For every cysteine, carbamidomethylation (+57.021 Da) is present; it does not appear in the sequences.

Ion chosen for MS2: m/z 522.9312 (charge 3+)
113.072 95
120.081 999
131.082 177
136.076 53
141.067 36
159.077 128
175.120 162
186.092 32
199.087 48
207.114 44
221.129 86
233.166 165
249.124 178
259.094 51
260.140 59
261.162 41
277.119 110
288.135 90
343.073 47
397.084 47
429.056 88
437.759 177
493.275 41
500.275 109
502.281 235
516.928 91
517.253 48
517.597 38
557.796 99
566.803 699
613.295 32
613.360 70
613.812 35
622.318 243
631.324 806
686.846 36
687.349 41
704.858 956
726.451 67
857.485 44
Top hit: GTFEEEMLLWRR (prob. 0.99)
Modified residues: none; Calculated mass: 1565.7660 Da; Error: +3.6 ppm; Protein's organism: Homo sapiens; Observed mass: 1565.772 Da; Residues whose order the peaks leave open: G1-T2, M7-R11
Annotated peaks:
| m/z | ion |
|---|---|
| 120.08 | immonium F |
| 131.08 | a2 |
| 141.07 | b2-H2O |
| 159.08 | b2 |
| 175.12 | y1 |
| 221.13 | internal-TF-CO |
| 249.12 | internal-TF |
| 259.09 | internal-EE |
| 277.12 | internal-FE |
| 288.14 | b3-H2O |
| 437.76 | y6++ |
| 493.28 | y7-H2O++ |
| 500.28 | y3-NH3 |
| 502.28 | y7++ |
| 516.93 | precursor-H2O+++ |
| 517.25 | precursor-NH3+++ |
| 557.80 | y8-H2O++ |
| 566.80 | y8++ |
| 613.36 | y4-NH3 |
| 622.32 | y9-H2O++ |
| 631.32 | y9++ |
| 704.86 | y10++ |
| 857.49 | y6-NH3 |

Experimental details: The origin of the sample is Homo sapiens. Proteins were digested with trypsin. Precursors were fragmented using HCD.